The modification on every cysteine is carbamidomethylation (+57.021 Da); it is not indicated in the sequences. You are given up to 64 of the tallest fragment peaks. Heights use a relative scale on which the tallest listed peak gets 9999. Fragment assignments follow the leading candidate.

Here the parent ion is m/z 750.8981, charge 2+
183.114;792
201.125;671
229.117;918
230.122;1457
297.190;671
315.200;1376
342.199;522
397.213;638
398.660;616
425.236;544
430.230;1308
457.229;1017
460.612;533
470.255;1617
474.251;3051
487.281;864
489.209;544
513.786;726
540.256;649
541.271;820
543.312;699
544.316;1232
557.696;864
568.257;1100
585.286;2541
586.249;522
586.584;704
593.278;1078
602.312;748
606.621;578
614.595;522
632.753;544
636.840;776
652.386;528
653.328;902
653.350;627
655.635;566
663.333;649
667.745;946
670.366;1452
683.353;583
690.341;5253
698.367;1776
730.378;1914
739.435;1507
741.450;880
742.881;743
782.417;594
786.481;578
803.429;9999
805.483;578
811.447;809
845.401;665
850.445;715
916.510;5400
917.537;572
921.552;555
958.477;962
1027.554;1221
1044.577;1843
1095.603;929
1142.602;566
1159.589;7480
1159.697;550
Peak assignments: 315.200: y3; 430.230: y4; 543.312: y5; 690.341: y6; 803.429: y7; 916.510: y8; 1044.577: y9; 1159.589: y10; 636.840: y11(2+); 229.117: b2; 342.199: b3; 457.229: b4; 585.286: b5; 698.367: b6; 811.447: b7; 958.477: b8; 297.190: y3-18; 739.435: y7-64; 1027.554: y9-17; 513.786: y9-18(2+); 1095.603: y10-64; 568.257: b5-17; 201.125: a2; 470.255: LLDQ internal
Call: DLLDQILM[Oxidation]LDPAK (0.99)
Calculated mass: 1499.7905 Da | Precursor error: -5.9 ppm | Matched intensity: 61% | Bonds covered: 9 of 12 | Neutral mass: 1499.782 Da | Order taken from the database: D1-L2, P11-K13

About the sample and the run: Sample: Bos taurus. Enzyme: trypsin. The mass spectrometer used for acquisition was timsTOF Pro.